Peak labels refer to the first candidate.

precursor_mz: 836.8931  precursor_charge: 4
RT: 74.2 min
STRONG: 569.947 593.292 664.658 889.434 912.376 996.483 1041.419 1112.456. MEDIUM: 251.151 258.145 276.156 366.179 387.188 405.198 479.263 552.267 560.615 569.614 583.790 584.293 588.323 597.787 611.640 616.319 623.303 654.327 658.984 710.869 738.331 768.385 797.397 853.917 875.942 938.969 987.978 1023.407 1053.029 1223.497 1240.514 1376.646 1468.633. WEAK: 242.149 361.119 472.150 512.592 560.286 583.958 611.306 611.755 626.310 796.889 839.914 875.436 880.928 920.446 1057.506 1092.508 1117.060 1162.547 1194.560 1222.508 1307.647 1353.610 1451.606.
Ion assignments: 276.156 y2, 405.198 y3, 552.267 y4, 623.303 y5, 738.331 y6, 912.376 y7, 1041.419 y8, 1112.456 y9, 1240.514 y10, 1353.610 y11, 1468.633 y12, 251.151 b2, 366.179 b3, 479.263 b4, 616.319 b5, 1057.506 b9, 1194.560 b10, 597.787 b10++, 1307.647 b11, 654.327 b11++, 710.869 b12++, 768.385 b13++, 512.592 b13+++, 796.889 b14++, 853.917 b15++, 569.614 b15+++, 889.434 b16++, 593.292 b16+++, 938.969 b17++, 626.310 b17+++, 996.483 b18++, 664.658 b18+++, 1053.029 b19++, 1117.060 b20++, 258.145 y2-H2O, 387.188 y3-H2O, 1023.407 y8-H2O, 1222.508 y10-H2O, 1223.497 y10-NH3, 611.755 y10-H2O++, 1451.606 y12-NH3, 880.928 b16-NH3++, 987.978 b18-NH3++, 588.323 a5, 242.149 internal LQ, 361.119 internal C(+71.04)DA, 569.947 b15+++ M+1, 797.397 b14++ M+1
Candidates, best first:
1. HIDIHPENTHILDGNAVDLQAEC(+71.04)DAFEEK: 0.90
Modifications: propionamide on C23
Chemical formula: C143H218N40O51S
Precursor error: +0.5 ppm
Bond coverage: 23 of 28
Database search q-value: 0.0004
Protein match: Glucosamine-6-phosphate deaminase 1 (GNPDA1, P46926)
Residues: 96-124
Taxon: Homo sapiens
Order not fixed by the main ion series: H1-I2, P6-T9, E28-K29

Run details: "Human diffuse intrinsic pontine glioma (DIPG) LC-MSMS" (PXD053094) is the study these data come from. The sample derives from Homo sapiens. Sample conditions: material: anti-Flag immunoprecipitate from whole-cell lysate; extract: Flag affinity pull-down, SDS-PAGE gel bands. The proteins were cleaved with trypsin. Instrument used: Q Exactive HF. Fragmentation used: HCD.